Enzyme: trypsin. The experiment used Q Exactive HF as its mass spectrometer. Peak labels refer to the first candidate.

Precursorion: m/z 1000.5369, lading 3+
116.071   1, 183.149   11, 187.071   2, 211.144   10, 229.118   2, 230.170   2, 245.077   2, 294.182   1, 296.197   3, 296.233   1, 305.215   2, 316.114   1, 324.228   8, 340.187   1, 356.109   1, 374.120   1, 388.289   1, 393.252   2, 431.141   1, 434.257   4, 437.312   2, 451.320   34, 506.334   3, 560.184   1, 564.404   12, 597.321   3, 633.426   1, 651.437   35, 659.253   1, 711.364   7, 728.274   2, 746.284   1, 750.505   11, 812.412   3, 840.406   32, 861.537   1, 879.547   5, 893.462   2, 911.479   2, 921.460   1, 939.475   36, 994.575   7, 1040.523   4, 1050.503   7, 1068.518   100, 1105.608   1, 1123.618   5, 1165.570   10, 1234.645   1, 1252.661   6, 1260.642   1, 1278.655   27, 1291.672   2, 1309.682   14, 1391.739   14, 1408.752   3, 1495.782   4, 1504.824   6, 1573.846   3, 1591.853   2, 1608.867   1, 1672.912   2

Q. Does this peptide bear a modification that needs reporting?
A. Yes, it bears a TMTpro tag on the N-terminus and a TMTpro tag on K21.

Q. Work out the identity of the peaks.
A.
183.149  int PI-CO
187.071  int GE
211.144  int PI
229.118  int EV
245.077  int ED
305.215  intact tag
316.114  int GEE
324.228  int PII
340.187  int EPI
356.109  int EED-H2O
374.120  int EED
431.141  int GEED
434.257  b1
437.312  int PIIL
451.320  y1
564.404  y2
597.321  b2
633.426  y3-H2O
651.437  y3
711.364  b3
750.505  y4
812.412  a4
840.406  b4
861.537  y5-H2O
879.547  y5
911.479  a5
921.460  b5-H2O
939.475  b5
994.575  y6
1040.523  a6
1050.503  b6-H2O
1068.518  b6
1105.608  y7-H2O
1123.618  y7
1165.570  b7
1234.645  y8-H2O
1252.661  y8
1260.642  b8-H2O
1278.655  b8
1291.672  y9-H2O
1309.682  y9
1391.739  b9
1408.752  y10
1495.782  y11
1504.824  b10
1573.846  b11-H2O
1591.853  b11
1608.867  y12
1672.912  b12-H2O

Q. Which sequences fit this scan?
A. (+304.21)-EYNEVEPIILSVGEEDEVSIK(+304.21)
Posterior probability: 99%
Alternatives: none close